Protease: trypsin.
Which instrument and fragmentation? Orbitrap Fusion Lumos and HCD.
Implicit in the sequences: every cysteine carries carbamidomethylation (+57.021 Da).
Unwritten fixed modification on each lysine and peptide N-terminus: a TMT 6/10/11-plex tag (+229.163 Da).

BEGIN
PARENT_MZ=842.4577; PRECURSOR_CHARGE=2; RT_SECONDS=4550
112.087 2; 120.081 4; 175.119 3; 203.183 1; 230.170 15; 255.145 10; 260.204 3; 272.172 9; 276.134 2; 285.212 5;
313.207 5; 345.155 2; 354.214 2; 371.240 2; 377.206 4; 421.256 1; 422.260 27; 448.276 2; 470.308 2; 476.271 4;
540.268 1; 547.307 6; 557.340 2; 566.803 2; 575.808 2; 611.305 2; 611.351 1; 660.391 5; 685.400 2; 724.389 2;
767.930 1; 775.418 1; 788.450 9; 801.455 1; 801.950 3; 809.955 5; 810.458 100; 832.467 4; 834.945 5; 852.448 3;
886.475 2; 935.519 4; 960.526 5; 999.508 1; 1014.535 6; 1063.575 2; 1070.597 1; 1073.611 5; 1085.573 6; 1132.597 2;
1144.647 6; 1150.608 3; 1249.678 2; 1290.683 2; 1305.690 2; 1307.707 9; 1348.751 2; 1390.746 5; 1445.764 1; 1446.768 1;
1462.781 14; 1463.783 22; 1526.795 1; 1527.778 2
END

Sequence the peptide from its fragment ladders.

Precursor m/z 842.4577, charge 2+, neutral mass 1682.901 Da.

The y series is read from the C-terminus and starts from water plus a proton (19.018):
y1 175.119: +156.101 = R
y2 272.172: +97.053 = P
y3 371.240: +99.068 = V
y4 470.308: +99.068 = V
y5 557.340: +87.032 = S
y6 685.400: +128.060 = Q
y7 832.467: +147.067 = F
y8 960.526: +128.059 = Q
y9 1073.611: +113.085 = L/I
y10 1144.647: +71.036 = A
y11 1307.707: +163.060 = Y
Delta (MH+ - last y): 376.20 = M(+15.99) with the terminal +229.16

Starting from a proton (1.007), the b series reads from the N-terminus:
b1 377.206: +376.199 = M(+15.99) with the terminal +229.16
b2 540.268: +163.062 = Y
b3 611.305: +71.037 = A
b4 724.389: +113.084 = L/I
b5 852.448: +128.059 = Q
b6 999.508: +147.060 = F

The peptide M(ox)YALQFQSVVPR is the match, with a theoretical mass of 1682.902 Da. The steps do not tell L from I, so the letters chosen there are not shown by the ladders.

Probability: 0.99
Peaks accounted for: {"parent-CH4SO 2+": 810.46, "tag ion": 230.17, "y2-NH3": 255.15, "y11": 1307.71, "b5-CH4SO": 788.45, "y2": 272.17, "b3-CH4SO": 547.31, "y10": 1144.65, "y8": 960.53, "y9": 1073.61, "b4-CH4SO": 660.39, "y7": 832.47, "b2-CH4SO": 476.27, "b1": 377.21, "imm(F)": 120.08, "b6-CH4SO": 935.52, "b5": 852.45, "b8-CH4SO": 1150.61, "y1": 175.12, "y3": 371.24, "y6": 685.40, "b10-CH4SO": 1348.75, "b3": 611.31, "y3-NH3": 354.21, "b4": 724.39, "y5": 557.34, "y4": 470.31, "b9-CH4SO": 1249.68, "b7-CH4SO": 1063.58, "imm(R-NH3)": 112.09, "y11-NH3": 1290.68, "b2": 540.27, "b6": 999.51}